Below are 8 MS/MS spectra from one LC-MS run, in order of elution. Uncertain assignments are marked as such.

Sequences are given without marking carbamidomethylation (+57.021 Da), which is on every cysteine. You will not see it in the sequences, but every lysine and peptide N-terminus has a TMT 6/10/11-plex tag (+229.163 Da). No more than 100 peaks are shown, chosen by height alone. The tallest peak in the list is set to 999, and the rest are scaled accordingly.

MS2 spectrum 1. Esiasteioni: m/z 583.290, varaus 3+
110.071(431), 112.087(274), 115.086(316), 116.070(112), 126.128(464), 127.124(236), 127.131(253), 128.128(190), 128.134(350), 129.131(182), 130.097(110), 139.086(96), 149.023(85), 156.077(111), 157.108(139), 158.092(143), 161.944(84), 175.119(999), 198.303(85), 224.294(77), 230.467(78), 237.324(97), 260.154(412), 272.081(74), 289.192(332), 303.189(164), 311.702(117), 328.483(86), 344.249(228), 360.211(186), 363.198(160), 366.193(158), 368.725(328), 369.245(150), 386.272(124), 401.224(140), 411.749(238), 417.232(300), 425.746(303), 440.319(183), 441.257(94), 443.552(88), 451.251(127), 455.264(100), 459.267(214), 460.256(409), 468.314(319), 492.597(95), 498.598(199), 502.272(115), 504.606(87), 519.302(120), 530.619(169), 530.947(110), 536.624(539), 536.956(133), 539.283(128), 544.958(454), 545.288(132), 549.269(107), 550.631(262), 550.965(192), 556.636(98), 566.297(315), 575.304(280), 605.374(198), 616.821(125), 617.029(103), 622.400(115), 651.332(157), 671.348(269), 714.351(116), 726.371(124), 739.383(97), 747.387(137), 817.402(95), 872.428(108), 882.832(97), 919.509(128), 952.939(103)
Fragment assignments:
110.071  imm. H
112.087  imm. R-NH3
126.128  reporter ion
127.124  reporter ion
127.131  reporter ion
128.128  reporter ion
128.134  reporter ion
129.131  reporter ion
157.108  y1-H2O
158.092  y1-NH3
175.119  y1
260.154  y4++
303.189  b3-NH3++
311.702  b3++
360.211  b4-NH3++
366.193  y6++
368.725  b4++
386.272  b1
401.224  y3-NH3
417.232  b5-NH3++
425.746  b5++
460.256  b6-H3PO4++
468.314  b2-NH3
502.272  y4-NH3
519.302  y4
550.631  prec-H3PO4+++
550.965  prec-H3PO4+++ isotope
566.297  b8-H3PO4++
605.374  b3-NH3
616.821  b9-H3PO4++
622.400  b3
714.351  y6-NH3
919.509  b6-H3PO4
Suggested sequence: RVHNNS(ph)PDTSRR
Match probability: 0.99
Chemical formula: C64[13C]4H116N26[15N]O25P
Share of listed intensity explained: 54%
Precursor neutral mass: 1746.848 Da

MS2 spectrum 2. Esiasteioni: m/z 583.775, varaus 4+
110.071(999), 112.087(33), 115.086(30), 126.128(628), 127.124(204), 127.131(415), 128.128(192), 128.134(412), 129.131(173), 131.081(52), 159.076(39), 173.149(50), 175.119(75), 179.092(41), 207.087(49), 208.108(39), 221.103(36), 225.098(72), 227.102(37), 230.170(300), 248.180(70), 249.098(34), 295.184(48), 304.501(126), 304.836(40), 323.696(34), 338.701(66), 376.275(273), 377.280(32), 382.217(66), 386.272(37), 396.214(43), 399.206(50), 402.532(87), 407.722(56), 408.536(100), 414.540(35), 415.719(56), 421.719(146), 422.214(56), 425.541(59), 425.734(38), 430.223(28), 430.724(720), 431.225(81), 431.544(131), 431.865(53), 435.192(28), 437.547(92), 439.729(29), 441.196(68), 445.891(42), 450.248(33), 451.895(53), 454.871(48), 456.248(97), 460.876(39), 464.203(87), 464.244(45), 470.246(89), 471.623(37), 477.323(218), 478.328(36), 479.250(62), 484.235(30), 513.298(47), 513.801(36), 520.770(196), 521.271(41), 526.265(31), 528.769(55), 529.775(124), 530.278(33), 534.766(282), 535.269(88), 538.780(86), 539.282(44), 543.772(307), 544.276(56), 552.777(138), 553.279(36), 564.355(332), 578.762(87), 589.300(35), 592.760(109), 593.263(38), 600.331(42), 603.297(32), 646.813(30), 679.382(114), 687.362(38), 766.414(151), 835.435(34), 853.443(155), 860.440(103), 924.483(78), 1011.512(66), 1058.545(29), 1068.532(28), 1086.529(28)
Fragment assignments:
110.071  imm. H
112.087  imm. R-NH3
126.128  reporter ion
127.124  reporter ion
127.131  reporter ion
128.128  reporter ion
128.134  reporter ion
129.131  reporter ion
131.081  SA-CO internal
159.076  SA internal
207.087  HS-H2O internal
225.098  HS internal
227.102  PE internal
230.170  whole tag
376.275  y1
377.280  y1 isotope
386.272  b1
396.214  b6++
430.724  b7-H3PO4++
431.225  b7-H3PO4++ isotope
441.196  b10+++
477.323  y2
478.328  y2 isotope
479.250  b8-H3PO4++
513.298  b3-NH3
543.772  b9-H3PO4++
544.276  b9-H3PO4++ isotope
564.355  y3
592.760  b9++
593.263  b9++ isotope
600.331  b4-NH3
679.382  y4
687.362  b5-NH3
766.414  y5
835.435  y6-H2O
853.443  y6
860.440  b7-H3PO4
924.483  y7
1011.512  y8
1086.529  b9-H3PO4
Suggested sequence: RGSSSSS(ph)PEHSASSDSTK
Match probability: 0.95
Chemical formula: C84[13C]8H153N26[15N]2O40P
Share of listed intensity explained: 64%
Precursor neutral mass: 2331.071 Da

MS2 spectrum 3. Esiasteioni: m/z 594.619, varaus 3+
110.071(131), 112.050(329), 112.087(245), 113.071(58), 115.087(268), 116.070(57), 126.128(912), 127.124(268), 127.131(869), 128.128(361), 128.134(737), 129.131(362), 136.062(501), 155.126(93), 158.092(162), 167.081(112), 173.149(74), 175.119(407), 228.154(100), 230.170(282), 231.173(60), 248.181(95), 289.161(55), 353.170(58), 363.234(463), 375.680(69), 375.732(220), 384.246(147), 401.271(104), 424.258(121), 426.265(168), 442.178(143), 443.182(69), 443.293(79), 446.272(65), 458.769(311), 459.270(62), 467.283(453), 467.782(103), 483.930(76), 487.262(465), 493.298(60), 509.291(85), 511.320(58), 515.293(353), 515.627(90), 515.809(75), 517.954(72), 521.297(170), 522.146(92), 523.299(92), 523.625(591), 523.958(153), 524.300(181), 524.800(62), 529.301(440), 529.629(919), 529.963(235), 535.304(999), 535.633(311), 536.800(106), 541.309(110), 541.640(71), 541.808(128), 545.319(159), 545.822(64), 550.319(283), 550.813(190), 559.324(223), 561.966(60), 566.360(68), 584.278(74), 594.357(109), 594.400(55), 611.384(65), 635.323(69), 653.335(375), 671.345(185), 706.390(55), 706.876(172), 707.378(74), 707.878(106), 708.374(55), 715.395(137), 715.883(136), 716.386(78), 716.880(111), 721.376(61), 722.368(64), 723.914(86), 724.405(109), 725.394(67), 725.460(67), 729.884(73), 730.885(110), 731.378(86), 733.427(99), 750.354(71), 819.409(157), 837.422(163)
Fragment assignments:
112.087  imm. R-NH3
126.128  reporter ion
127.124  reporter ion
127.131  reporter ion
128.128  reporter ion
128.134  reporter ion
129.131  reporter ion
158.092  y1-NH3
175.119  y1
230.170  whole tag
231.173  whole tag isotope
289.161  y3
375.732  b5-NH3++
384.246  b5++
424.258  b6-NH3++
426.265  b2-NH3
443.293  b2
467.283  b7-H3PO4++
467.782  b7-H3PO4++ isotope
487.262  y5
515.809  b8-H3PO4++
611.384  b4
653.335  y7-H3PO4
Suggested sequence: GRPARPS(ph)PS(ph)PTGGR
Match probability: 0.95
Chemical formula: C65[13C]4H119N24[15N]O26P2
Share of listed intensity explained: 36%
Precursor neutral mass: 1780.835 Da

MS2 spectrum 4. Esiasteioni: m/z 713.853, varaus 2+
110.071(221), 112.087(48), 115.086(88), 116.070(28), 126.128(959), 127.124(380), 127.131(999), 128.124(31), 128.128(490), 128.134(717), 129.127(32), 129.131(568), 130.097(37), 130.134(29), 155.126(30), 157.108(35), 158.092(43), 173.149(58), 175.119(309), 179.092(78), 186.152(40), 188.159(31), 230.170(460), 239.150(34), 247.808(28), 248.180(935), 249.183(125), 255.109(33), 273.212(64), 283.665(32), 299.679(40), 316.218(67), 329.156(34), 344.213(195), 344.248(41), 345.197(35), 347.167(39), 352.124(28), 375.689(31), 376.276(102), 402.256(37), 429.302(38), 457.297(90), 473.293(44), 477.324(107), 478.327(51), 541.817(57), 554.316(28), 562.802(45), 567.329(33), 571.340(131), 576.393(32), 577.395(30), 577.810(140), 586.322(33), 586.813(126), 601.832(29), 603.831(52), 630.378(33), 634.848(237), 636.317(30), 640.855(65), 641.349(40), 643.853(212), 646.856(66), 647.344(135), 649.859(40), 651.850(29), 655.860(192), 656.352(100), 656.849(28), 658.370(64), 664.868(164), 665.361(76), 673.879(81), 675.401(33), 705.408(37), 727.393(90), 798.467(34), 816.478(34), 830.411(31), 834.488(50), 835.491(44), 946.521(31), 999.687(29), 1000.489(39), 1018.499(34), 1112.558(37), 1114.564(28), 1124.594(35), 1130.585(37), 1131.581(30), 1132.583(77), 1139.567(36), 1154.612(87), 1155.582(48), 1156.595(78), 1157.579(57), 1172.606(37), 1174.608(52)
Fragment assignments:
112.087  imm. R-NH3
126.128  reporter ion
127.124  reporter ion
127.131  reporter ion
128.124  reporter ion
128.128  reporter ion
128.134  reporter ion
129.127  reporter ion
129.131  reporter ion
130.134  reporter ion
157.108  y1-H2O
158.092  y1-NH3
175.119  y1
230.170  whole tag
316.218  a1
329.156  y3-H2O
344.213  b1
347.167  y3
429.302  a2
457.297  b2
554.316  b3-NH3
571.340  b3
577.810  b9-H3PO4++
630.378  a4
641.349  b4-NH3
658.370  b4
664.868  prec-H3PO4++
727.393  b5-H3PO4
1154.612  b9-H3PO4
Suggested sequence: NLNSS(ph)VRGDR
Match probability: 0.95
Chemical formula: C51[13C]4H97N19[15N]O22P
Share of listed intensity explained: 56%
Precursor neutral mass: 1425.691 Da

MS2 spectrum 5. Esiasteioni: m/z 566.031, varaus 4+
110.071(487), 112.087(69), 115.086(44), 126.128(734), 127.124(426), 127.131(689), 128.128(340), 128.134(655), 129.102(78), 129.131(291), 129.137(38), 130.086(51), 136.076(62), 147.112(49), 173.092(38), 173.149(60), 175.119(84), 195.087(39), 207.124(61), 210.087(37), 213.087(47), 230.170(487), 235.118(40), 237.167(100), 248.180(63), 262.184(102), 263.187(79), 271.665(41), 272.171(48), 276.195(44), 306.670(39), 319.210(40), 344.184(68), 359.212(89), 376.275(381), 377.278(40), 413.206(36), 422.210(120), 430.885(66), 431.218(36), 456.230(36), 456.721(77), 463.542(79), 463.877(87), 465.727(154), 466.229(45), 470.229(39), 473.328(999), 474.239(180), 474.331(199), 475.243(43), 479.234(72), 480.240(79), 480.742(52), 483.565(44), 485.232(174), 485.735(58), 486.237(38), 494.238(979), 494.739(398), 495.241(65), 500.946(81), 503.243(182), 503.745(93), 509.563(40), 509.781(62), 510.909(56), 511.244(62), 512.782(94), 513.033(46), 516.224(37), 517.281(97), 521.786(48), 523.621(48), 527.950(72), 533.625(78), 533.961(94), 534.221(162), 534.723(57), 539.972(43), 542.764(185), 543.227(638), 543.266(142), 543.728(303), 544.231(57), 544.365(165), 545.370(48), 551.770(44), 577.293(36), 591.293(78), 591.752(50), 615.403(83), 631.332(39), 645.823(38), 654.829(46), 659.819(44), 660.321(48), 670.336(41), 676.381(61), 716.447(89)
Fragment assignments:
110.071  imm. H
112.087  imm. R-NH3
126.128  reporter ion
127.124  reporter ion
127.131  reporter ion
128.128  reporter ion
128.134  reporter ion
129.131  reporter ion
129.137  reporter ion
173.092  TA internal
207.124  PH-CO internal
230.170  whole tag
235.118  PH internal
237.167  y2++
344.184  b4++
359.212  b1
376.275  y1
377.278  y1 isotope
422.210  b6-H3PO4++
456.230  b2-H2O
465.727  b7-H3PO4++
466.229  b7-H3PO4++ isotope
473.328  y2
474.239  b2
474.331  y2 isotope
475.243  b2 isotope
494.238  b8-H3PO4++
494.739  b8-H3PO4++ isotope
495.241  b8-H3PO4++ 2nd isotope
534.221  b8-H2O++
534.723  b8-H2O++ isotope
542.764  b9-H3PO4++
543.227  b8++
543.266  b9-H3PO4++ isotope
543.728  b8++ isotope
544.231  b8++ 2nd isotope
544.365  y3
545.370  y3 isotope
591.293  b10-H3PO4++
591.752  b9++
615.403  y4
659.819  b11-H3PO4++
660.321  b11-H3PO4++ isotope
670.336  b4-NH3
716.447  y5
Suggested sequence: EDGRSS(ph)SGPPHETAAPK
Match probability: 0.55
Alternative assignments: EDGRS(ph)SSGPPHETAAPK (confidence 0.35); EDGRSSS(ph)GPPHETAAPK (confidence 0.05)
These differ only in where the modification sits.
Precursor neutral mass: 2260.095 Da

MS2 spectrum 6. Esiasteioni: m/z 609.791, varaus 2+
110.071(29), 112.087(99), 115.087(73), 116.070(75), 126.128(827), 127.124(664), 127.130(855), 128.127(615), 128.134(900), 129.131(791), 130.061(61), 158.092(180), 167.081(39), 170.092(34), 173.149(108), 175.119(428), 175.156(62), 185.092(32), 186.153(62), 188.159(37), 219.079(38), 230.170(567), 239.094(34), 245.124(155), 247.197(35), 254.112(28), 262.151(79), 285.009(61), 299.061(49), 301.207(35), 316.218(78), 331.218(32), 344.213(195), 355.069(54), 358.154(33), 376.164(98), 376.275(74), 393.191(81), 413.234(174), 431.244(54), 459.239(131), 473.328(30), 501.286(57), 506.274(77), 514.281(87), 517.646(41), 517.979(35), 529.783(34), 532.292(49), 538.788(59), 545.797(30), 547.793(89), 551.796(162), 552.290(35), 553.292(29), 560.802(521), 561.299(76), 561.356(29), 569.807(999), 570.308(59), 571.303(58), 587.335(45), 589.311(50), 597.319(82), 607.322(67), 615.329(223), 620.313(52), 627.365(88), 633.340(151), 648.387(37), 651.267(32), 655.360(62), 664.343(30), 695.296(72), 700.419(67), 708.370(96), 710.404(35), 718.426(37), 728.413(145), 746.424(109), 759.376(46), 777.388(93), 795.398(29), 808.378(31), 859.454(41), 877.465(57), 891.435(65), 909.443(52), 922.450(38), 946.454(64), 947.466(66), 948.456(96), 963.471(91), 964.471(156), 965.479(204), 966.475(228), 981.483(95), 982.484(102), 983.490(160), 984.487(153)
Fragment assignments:
112.087  imm. R-NH3
126.128  reporter ion
127.124  reporter ion
127.130  reporter ion
128.127  reporter ion
128.134  reporter ion
129.131  reporter ion
158.092  y1-NH3
175.119  y1
230.170  whole tag
245.124  y2-NH3
262.151  y2
316.218  a1
344.213  b1
376.164  y3-NH3
393.191  y3
413.234  b2-H3PO4
506.274  y4
514.281  b3-H3PO4
560.802  prec-H3PO4++
561.299  prec-H3PO4++ isotope
589.311  y5-H2O
607.322  y5
615.329  b4-H3PO4
695.296  b4-H2O
708.370  y6
728.413  b5-H3PO4
777.388  y7-H3PO4
808.378  b5-H2O
859.454  b6-H3PO4
Suggested sequence: NS(ph)TTIMSR
Match probability: 0.70
Alternative assignments: NSTT(ph)IMSR (confidence 0.20); NST(ph)TIMSR (confidence 0.10)
These differ only in where the modification sits.
Precursor neutral mass: 1217.567 Da

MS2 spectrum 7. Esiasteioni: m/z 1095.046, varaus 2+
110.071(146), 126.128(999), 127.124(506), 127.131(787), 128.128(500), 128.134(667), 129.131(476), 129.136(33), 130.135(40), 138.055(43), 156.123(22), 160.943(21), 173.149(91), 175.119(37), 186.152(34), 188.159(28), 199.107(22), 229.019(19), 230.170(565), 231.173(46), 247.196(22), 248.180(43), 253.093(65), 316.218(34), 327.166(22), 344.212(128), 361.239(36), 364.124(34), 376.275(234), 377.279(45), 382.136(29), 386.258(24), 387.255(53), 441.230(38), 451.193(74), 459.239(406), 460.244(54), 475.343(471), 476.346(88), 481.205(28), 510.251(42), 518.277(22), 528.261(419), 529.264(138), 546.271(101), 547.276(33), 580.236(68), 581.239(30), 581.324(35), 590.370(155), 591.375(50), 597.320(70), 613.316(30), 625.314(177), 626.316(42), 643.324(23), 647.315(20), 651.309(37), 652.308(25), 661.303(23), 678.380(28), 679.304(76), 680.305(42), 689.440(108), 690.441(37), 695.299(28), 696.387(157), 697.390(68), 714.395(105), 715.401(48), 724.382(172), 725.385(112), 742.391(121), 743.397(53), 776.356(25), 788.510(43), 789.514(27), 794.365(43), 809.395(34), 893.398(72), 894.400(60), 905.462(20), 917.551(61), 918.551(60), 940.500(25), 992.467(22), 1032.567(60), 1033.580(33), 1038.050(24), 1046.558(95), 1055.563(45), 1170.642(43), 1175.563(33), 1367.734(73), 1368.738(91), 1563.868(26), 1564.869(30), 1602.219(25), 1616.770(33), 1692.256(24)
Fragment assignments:
110.071  imm. H
126.128  reporter ion
127.124  reporter ion
127.131  reporter ion
128.128  reporter ion
128.134  reporter ion
129.131  reporter ion
129.136  reporter ion
130.135  reporter ion
199.107  PT internal
230.170  whole tag
231.173  whole tag isotope
253.093  HD internal
316.218  a1
344.212  b1
364.124  S(ph)PV internal
376.275  y1
377.279  y1 isotope
382.136  HDE internal
441.230  b2-H2O
451.193  PTHD internal
459.239  b2
460.244  b2 isotope
475.343  y2
476.346  y2 isotope
481.205  HDEV internal
528.261  b3-H3PO4
529.264  b3-H3PO4 isotope
580.236  PTHDE internal
581.239  PTHDE internal isotope
590.370  y3
591.375  y3 isotope
625.314  b4-H3PO4
626.316  b4-H3PO4 isotope
647.315  PVPTHD internal
679.304  PTHDEV internal
680.305  PTHDEV internal isotope
689.440  y4
690.441  y4 isotope
724.382  b5-H3PO4
725.385  b5-H3PO4 isotope
788.510  y5
789.514  y5 isotope
917.551  y6
918.551  y6 isotope
1032.567  y7
1033.580  y7 isotope
1367.734  y10
1368.738  y10 isotope
1563.868  y12
1564.869  y12 isotope
1616.770  b13-H3PO4
Suggested sequence: NDS(ph)PVPTHDEVVDVK
Match probability: 0.75
Alternative assignments: NDSPVPT(ph)HDEVVDVK (confidence 0.25)
These differ only in where the modification sits.
Precursor neutral mass: 2188.077 Da

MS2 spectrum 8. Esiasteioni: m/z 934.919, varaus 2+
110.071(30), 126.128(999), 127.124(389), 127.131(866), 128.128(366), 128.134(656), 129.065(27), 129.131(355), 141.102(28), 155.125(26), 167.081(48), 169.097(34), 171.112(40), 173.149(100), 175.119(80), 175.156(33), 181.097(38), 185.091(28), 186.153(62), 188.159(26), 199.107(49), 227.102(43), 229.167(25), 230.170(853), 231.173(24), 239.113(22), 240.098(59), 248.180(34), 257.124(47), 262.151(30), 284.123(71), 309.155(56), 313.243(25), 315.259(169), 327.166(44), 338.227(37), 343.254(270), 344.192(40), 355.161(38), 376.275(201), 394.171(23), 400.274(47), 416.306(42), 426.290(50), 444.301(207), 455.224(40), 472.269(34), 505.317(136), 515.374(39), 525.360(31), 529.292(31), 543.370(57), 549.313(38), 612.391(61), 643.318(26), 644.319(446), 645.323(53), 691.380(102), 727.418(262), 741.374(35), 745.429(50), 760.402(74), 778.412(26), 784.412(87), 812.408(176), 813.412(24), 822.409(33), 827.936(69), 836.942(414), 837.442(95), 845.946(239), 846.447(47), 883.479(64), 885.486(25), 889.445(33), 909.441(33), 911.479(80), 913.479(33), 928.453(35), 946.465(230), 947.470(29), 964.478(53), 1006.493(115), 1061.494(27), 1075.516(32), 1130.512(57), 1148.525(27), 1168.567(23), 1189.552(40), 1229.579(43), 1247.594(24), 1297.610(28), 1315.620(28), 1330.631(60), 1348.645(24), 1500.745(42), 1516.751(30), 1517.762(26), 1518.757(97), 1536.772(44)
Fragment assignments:
126.128  reporter ion
127.124  reporter ion
127.131  reporter ion
128.128  reporter ion
128.134  reporter ion
129.131  reporter ion
230.170  whole tag
231.173  whole tag isotope
315.259  a1
343.254  b1
376.275  y1
416.306  a2
426.290  b2-H2O
444.301  b2
505.317  y2
515.374  a3
525.360  b3-H2O
543.370  b3
612.391  b4-H3PO4
691.380  y4
727.418  b5-H3PO4
760.402  y5-H3PO4
889.445  y6-H3PO4
913.479  b7-H3PO4
946.465  y7-H3PO4
947.470  y7-H3PO4 isotope
1061.494  y8-H3PO4
Suggested sequence: LTVS(ph)DGES(ph)GEEK
Match probability: 0.90
Alternative assignments: LT(ph)VSDGES(ph)GEEK (confidence 0.10)
These differ only in where the modification sits.
Chemical formula: C66[13C]8H125N15[15N]2O34P2
Share of listed intensity explained: 60%
Precursor neutral mass: 1867.823 Da

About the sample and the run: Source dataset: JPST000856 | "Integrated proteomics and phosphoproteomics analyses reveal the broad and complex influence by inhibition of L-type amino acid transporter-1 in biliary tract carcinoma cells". Sample organism: Homo sapiens. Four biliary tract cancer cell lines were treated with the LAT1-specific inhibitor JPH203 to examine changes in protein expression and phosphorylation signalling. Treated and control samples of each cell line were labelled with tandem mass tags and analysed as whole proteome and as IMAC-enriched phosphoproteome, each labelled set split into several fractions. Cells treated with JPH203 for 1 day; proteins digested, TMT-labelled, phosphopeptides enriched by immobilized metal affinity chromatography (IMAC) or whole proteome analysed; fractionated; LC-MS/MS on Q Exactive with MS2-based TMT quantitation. Conditions of this sample: strain: HuCCT1; material: biliary tract cancer cells; extract: IMAC phosphopeptide enrichment. enzyme=trypsin. Analysis was carried out on Q Exactive.